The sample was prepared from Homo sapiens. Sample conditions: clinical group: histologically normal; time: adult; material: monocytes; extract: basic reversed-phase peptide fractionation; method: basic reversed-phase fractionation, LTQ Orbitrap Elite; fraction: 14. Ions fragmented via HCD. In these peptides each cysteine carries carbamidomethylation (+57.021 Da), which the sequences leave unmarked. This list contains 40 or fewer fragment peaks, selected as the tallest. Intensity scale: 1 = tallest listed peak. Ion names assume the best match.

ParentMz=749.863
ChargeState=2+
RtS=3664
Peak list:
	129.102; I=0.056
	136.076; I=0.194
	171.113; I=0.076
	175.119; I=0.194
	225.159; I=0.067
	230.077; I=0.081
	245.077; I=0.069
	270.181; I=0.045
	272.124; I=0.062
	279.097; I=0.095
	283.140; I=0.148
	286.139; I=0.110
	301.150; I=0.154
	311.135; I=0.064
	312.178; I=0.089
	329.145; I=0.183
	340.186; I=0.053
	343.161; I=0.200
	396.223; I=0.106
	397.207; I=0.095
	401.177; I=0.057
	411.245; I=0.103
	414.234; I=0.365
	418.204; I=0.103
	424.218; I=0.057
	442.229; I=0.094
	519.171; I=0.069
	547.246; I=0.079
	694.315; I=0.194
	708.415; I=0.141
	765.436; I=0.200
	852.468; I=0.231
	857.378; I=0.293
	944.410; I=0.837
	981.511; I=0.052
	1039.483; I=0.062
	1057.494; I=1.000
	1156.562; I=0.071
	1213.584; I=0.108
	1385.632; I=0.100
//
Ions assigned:
175.119	y1 +R
418.204	y3 +NE
547.246	y4 +E
694.315	y5 +F
857.378	y6 +Y
944.410	y7 +S
1057.494	y8 +L
1156.562	y9 +V
1213.584	y10 +G
1385.632	y12 +GD
171.113	b2 +LG
286.139	b3 +D
343.161	b4 +G
442.229	b5 +V
401.177	y3-NH3
1039.483	y8-H2O
424.218	b5-H2O
414.234	a5
230.077	internal GDG
270.181	internal GVL
272.124	internal DGV
329.145	internal GDGV
136.076	immonium Y
Putative IDs: {"LGDGVLSYFENER": 0.99}
Modifications: none; Formula: C66H99N17O23; Monoisotopic mass: 1497.7100 Da; Intensity explained: 72%; Species: Homo sapiens; Precursor neutral mass: 1497.711 Da; Stretches of unproven order: N11-E12